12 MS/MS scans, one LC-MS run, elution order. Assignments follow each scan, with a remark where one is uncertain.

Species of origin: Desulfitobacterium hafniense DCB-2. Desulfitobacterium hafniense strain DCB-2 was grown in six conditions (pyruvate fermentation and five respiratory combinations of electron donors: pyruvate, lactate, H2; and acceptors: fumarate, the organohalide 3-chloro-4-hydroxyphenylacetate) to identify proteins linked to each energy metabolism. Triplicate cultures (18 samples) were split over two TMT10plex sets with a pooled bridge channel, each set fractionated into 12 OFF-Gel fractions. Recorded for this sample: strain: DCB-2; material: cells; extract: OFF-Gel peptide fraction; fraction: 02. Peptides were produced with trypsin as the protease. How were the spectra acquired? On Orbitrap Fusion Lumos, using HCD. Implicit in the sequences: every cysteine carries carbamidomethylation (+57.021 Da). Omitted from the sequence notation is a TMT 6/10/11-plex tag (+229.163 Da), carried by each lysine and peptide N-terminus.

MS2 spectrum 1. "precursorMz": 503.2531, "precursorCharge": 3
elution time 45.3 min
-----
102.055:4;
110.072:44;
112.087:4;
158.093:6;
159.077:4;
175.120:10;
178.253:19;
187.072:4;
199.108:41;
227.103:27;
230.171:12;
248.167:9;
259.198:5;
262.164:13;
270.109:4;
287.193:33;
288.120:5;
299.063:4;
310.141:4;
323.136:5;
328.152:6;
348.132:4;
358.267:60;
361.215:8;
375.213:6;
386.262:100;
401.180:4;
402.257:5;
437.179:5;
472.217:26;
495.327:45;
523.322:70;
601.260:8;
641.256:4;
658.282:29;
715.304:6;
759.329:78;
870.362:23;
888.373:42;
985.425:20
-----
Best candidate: GVHPETGEAD[-18.0106]ER
Confidence in the match: 0.60
Other contenders: GVHPETGEADE[-18.0106]R, probability 0.30
Protein: Elongation factor G (fusA, B8G1W3)
Protein's organism: Desulfitobacterium hafniense
Explained peaks, assuming the first: immonium E 102.055, immonium H 110.072, immonium R-NH3 112.087, y1-NH3 158.093, internal-TG 159.077, y1 175.120, internal-GE 187.072, internal-PE-CO 199.108, internal-PE 227.103, tag ion 230.171, a1 259.198, b3²⁺ 262.164, internal-ETG-H2O 270.109, b1 287.193, internal-ETG 288.120, internal-PET-H2O 310.141, internal-PET 328.152, a2 358.267, b5²⁺ 375.213, b2 386.262, y3 401.180, y4 472.217, a3 495.327, b3 523.322, y5 601.260, y6-NH3 641.256, y6 658.282, y7 759.329, y8-H2O 870.362, y8 888.373, y9 985.425

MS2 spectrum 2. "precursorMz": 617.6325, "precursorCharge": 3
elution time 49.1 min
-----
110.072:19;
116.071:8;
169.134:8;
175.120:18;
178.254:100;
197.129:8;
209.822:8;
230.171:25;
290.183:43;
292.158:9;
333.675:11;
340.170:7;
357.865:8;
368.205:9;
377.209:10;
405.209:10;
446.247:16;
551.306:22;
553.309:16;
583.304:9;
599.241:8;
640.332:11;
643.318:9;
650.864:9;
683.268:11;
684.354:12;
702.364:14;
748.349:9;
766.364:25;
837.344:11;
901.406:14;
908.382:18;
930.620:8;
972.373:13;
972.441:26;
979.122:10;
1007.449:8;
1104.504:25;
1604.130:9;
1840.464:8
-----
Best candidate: unknown

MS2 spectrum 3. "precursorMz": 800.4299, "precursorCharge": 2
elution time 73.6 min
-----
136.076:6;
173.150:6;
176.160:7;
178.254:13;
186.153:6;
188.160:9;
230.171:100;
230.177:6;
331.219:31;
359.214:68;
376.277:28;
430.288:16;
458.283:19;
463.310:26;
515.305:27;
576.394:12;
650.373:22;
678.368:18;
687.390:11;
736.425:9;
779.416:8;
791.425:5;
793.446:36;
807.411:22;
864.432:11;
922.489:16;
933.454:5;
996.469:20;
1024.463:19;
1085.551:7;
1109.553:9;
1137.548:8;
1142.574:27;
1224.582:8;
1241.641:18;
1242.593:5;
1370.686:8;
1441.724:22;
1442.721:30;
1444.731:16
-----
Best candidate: EVGYEGCLSK
Confidence in the match: 0.99
Calculated mass: 1598.8380 Da
Precursor error: +4.5 ppm
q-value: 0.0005
Protein: Stage 0 sporulation protein A homolog (Dhaf_4540, B8FWP3)
Protein's organism: Desulfitobacterium hafniense
Explained peaks: immonium Y 136.076, tag ion 230.171, a1 331.219, b1 359.214, y1 376.277, a2 430.288, b2 458.283, y2 463.310, b3 515.305, y3 576.394, a4 650.373, b4 678.368, y4 736.425, a5 779.416, precursor-H2O²⁺ 791.425, y5 793.446, b5 807.411, b6 864.432, y6 922.489, a7 996.469, b7 1024.463, y7 1085.551, a8 1109.553, b8 1137.548, y8 1142.574, b9 1224.582, y9 1241.641

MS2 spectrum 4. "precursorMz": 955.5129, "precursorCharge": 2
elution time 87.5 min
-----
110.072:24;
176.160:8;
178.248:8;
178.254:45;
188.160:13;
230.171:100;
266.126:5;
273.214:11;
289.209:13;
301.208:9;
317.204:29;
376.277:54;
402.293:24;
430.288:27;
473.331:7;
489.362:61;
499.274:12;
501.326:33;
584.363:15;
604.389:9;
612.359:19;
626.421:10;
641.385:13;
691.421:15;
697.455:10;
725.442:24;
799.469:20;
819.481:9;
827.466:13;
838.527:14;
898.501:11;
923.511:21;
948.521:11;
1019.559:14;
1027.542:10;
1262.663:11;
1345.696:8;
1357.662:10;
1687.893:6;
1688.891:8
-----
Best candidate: SLAM[+15.9949]GWAEQSDLK
Confidence in the match: 0.98
Calculated mass: 1909.0021 Da
Precursor error: +4.8 ppm
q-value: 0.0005
Protein: Phosphoribosylaminoimidazole-succinocarboxamide synthase (purC, B8FP01)
Protein's organism: Desulfitobacterium hafniense
Explained peaks: tag ion 230.171, a1 289.209, b1 317.204, y1 376.277, a2 402.293, b2 430.288, a3 473.331, y2 489.362, b3 501.326, b4-CH4SO 584.363, y3 604.389, b5-CH4SO 641.385, y4 691.421, y5 819.481, b6-CH4SO 827.466, b7-CH4SO 898.501, precursor-CH4SO²⁺ 923.511, y6 948.521, y7 1019.559, b8-CH4SO 1027.542, y9 1262.663, y10-CH4SO 1345.696, b11-CH4SO 1357.662

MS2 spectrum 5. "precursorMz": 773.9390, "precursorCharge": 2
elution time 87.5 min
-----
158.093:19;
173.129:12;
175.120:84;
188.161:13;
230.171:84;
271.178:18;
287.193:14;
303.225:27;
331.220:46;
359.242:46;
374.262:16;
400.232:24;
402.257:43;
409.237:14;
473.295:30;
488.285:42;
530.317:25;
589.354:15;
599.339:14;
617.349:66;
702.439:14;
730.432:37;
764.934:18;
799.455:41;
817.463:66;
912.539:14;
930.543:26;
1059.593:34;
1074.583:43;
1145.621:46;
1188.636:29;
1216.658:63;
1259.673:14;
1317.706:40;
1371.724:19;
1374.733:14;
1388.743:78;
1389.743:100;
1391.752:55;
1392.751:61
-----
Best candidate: TAAGSISLEEALR
Confidence in the match: 0.85
Other contenders: TAAGSLSLEEALR, probability 0.15
Calculated mass: 1545.8565 Da
Precursor error: +4.5 ppm
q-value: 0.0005
Protein: Malonyl CoA-acyl carrier protein transacylase (Dhaf_3818, B8FRS4)
Protein's organism: Desulfitobacterium hafniense
Explained peaks, assuming the first: y1-NH3 158.093, y1 175.120, tag ion 230.171, y2-NH3 271.178, a1 303.225, b1 331.220, y3 359.242, a2 374.262, b2 402.257, b3 473.295, y4 488.285, b4 530.317, a5 589.354, b5-H2O 599.339, b5 617.349, a6 702.439, b6 730.432, precursor-H2O²⁺ 764.934, b7-H2O 799.455, b7 817.463, b8-H2O 912.539, b8 930.543, b9 1059.593, y10 1074.583, y11 1145.621, b10 1188.636, y12 1216.658, b11 1259.673

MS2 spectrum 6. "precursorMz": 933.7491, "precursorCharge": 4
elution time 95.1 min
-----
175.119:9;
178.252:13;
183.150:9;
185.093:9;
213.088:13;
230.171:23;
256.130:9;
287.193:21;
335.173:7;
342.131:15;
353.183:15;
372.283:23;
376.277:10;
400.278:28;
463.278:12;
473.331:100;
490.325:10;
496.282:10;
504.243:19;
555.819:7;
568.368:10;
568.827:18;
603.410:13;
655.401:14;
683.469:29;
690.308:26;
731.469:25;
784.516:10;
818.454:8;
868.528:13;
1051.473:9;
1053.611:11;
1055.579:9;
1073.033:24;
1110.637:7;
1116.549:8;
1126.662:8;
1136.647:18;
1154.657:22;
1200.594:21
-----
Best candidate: LFIQHGAGTPPASPSLSEPDEPTTATDTPLPK isolated at M+1
Confidence in the match: 0.90
Calculated mass: 3729.9507 Da
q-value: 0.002
Protein: Stage 0 sporulation protein A homolog (Dhaf_4408, B8FVL1)
Protein's organism: Desulfitobacterium hafniense
Explained peaks: internal-SP 185.093, internal-PD 213.088, tag ion 230.171, internal-GTP 256.130, internal-EPD 342.131, internal-GTPP 353.183, y1 376.277, b6²⁺ 463.278, y2 473.331, b2 490.325, b9-H2O²⁺ 568.827, b3 603.410, y4 683.469, b4 731.469, y5 784.516, b5 868.528, b8 1053.611, a9 1126.662, b9-H2O 1136.647, b9 1154.657

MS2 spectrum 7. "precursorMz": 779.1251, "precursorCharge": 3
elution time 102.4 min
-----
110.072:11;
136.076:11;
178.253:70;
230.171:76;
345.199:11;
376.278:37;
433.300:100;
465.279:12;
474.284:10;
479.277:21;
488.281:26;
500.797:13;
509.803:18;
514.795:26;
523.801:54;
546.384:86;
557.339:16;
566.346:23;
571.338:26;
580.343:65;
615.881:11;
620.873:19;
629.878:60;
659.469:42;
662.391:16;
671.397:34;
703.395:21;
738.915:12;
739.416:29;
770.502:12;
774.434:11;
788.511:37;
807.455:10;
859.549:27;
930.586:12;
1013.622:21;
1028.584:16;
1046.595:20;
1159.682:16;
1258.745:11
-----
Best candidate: DKQEALVM[+31.9898]AAEIIGK
Confidence in the match: 0.85
Calculated mass: 2334.3437 Da
Precursor error: +4.2 ppm
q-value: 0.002
Protein: 4Fe-4S ferredoxin-type domain-containing protein (Dhaf_2910, B8FYL0)
Protein's organism: Desulfitobacterium hafniense
Explained peaks: tag ion 230.171, b1 345.199, y1 376.278, y2 433.300, y3 546.384, y4 659.469, b8²⁺ 703.395, b9²⁺ 738.915, y5-H2O 770.502, b10²⁺ 774.434, y5 788.511, y6 859.549, y7 930.586

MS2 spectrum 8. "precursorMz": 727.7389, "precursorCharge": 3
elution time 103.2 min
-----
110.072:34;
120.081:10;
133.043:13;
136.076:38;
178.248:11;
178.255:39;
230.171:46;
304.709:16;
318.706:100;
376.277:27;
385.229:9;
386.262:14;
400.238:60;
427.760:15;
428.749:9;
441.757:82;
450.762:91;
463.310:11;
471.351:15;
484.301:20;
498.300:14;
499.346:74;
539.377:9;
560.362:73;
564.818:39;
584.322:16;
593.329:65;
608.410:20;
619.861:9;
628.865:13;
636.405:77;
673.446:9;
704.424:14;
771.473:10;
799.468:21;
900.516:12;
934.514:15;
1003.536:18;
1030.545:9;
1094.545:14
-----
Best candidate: M[+15.9949]LLTTECLVSDIPSK
Confidence in the match: 0.90
Calculated mass: 2180.1838 Da
Precursor error: +5.1 ppm
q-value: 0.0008
Protein: Chaperonin GroEL (groEL, B8FNT7)
Protein's organism: Desulfitobacterium hafniense
Explained peaks: immonium C(cam) 133.043, tag ion 230.171, y1 376.277, y2 463.310, b3-CH4SO 539.377, y3 560.362, y4 673.446, b4 704.424, b6 934.514, b7-CH4SO 1030.545, b7 1094.545

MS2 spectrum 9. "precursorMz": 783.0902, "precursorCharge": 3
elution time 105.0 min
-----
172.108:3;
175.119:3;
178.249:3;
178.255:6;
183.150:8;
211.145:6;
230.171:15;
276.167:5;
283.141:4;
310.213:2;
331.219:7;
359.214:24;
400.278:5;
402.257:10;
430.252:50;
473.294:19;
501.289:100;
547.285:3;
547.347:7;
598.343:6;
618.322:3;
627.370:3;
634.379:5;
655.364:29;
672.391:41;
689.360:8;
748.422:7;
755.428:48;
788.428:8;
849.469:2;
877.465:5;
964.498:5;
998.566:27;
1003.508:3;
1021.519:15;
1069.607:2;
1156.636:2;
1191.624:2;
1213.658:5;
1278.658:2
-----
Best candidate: GLFSNESGLGSAPIVAAAAQ[+0.9840]TR
Confidence in the match: 0.95
Calculated mass: 2346.2382 Da
Precursor error: +4.5 ppm
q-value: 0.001
Protein: Amino acid carrier protein (Dhaf_4884, B8G0E2)
Protein's organism: Desulfitobacterium hafniense
Explained peaks: y1 175.119, tag ion 230.171, y2 276.167, internal-PIV 310.213, b2 400.278, y5 547.285, b3 547.347, y6 618.322, b4 634.379, y14-NH3²⁺ 655.364, y7 689.360, b5 748.422, y8 788.428, a6 849.469, b6 877.465, b7 964.498, y10 998.566, b8-H2O 1003.508, b8 1021.519, y11 1069.607, y12 1156.636, b10 1191.624, y13 1213.658, b11 1278.658

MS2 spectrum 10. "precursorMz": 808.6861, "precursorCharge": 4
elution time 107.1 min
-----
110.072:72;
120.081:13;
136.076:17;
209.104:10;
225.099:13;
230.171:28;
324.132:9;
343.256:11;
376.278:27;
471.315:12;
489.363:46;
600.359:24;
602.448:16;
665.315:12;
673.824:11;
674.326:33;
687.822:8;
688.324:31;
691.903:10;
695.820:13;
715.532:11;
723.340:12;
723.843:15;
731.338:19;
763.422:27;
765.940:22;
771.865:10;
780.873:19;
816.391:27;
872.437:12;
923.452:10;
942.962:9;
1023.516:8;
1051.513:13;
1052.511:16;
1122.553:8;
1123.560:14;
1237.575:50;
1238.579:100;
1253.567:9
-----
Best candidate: LQEYCQADH[+15.9949]AVALASNSQGLDLILK
Confidence in the match: 0.70
Explained peaks: immonium H 110.072, immonium Y 136.076, internal-H[+15.9949]A 225.099, tag ion 230.171, b1 343.256, y1 376.278, b2 471.315, y2 489.363, b3 600.359, y3 602.448, b9²⁺ 695.820, y4 715.532, b10²⁺ 731.338, b4 763.422, b11-H2O²⁺ 771.865, b11²⁺ 780.873, b12²⁺ 816.391, b5 923.452, b15-H2O²⁺ 942.962, a6 1023.516, b6 1051.513, b17²⁺ 1052.511, b7 1122.553, b8 1237.575

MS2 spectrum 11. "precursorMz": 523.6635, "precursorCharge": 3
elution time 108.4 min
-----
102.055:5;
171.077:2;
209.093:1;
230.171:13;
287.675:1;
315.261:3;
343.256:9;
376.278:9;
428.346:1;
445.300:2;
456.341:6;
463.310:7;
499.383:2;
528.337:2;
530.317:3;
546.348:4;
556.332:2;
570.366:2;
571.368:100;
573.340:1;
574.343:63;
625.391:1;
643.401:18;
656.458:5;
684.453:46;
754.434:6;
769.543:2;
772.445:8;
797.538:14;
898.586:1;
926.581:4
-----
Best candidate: LIDILEPT[-18.0106]SK
Confidence in the match: 0.85
Other contenders: LIDILEPTS[-18.0106]K, probability 0.05
Calculated mass: 1567.9591 Da
Precursor error: +6.1 ppm
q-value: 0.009
Protein: Small ribosomal subunit protein uS10 (rpsJ, B8G1W5)
Protein's organism: Desulfitobacterium hafniense
Explained peaks, assuming the first: immonium E 102.055, internal-T[-18.0106]S 171.077, tag ion 230.171, a1 315.261, b1 343.256, y1 376.278, a2 428.346, y2-H2O 445.300, b2 456.341, y2 463.310, y3-H2O 528.337, y3 546.348, b3 571.368, y4-H2O 625.391, y4 643.401, a4 656.458, b4 684.453, y5-H2O 754.434, a5 769.543, y5 772.445, b5 797.538, a6 898.586, b6 926.581

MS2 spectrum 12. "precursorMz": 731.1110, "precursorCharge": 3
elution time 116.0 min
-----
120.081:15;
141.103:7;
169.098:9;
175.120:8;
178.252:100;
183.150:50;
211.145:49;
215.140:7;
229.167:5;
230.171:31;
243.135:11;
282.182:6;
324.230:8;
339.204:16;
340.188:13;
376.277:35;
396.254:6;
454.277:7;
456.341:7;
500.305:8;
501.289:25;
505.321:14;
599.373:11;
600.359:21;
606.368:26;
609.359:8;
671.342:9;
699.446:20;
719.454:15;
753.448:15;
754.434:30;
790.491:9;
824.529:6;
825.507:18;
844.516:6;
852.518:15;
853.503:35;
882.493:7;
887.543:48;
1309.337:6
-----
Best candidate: GVN[+0.9840]VPGVPIQLPAITEK
Confidence in the match: 0.90
Other contenders: GVNVPGVPIQ[+0.9840]LPAITEK, probability 0.05
Calculated mass: 2190.3030 Da
Precursor error: +3.7 ppm
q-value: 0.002
Protein: Pyruvate kinase (Dhaf_2755, B8FWG8)
Protein's organism: Desulfitobacterium hafniense
Explained peaks, assuming the first: tag ion 230.171, internal-LPA 282.182, internal-PIQ 339.204, y1 376.277, b3 501.289, y2 505.321, b4 600.359, y3 606.368, y4 719.454, b6 754.434, y5 790.491, a7 825.507, b7 853.503, y6 887.543